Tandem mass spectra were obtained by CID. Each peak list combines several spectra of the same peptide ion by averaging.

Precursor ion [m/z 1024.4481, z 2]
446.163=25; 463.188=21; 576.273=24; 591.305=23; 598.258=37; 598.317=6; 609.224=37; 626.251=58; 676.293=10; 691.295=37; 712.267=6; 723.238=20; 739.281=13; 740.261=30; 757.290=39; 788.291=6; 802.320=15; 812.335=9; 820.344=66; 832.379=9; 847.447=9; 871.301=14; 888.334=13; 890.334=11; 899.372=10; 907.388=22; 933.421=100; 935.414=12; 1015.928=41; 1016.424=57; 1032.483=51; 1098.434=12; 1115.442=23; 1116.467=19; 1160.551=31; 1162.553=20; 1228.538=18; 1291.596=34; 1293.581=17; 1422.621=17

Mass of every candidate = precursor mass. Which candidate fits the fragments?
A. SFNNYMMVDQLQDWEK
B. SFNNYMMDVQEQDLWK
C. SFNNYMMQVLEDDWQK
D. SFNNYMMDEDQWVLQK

SFNNYMMQVLEDDWQK, choice C.

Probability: 0.99
Ions assigned: 576.273: y4; 691.295: y5; 820.344: y6; 933.421: y7; 1032.483: y8; 1160.551: y9; 1291.596: y10; 1422.621: y11; 907.388: y14^2; 463.188: b4; 626.251: b5; 757.290: b6; 888.334: b7; 1115.442: b9; 1228.538: b10; 802.320: y6-H2O; 446.163: b4-NH3; 609.224: b5-NH3; 739.281: b6-H2O; 740.261: b6-NH3; 871.301: b7-NH3; 1098.434: b9-NH3; 598.258: a5; 1015.928: precursor-NH3^2; 1016.424: precursor-NH3^2+i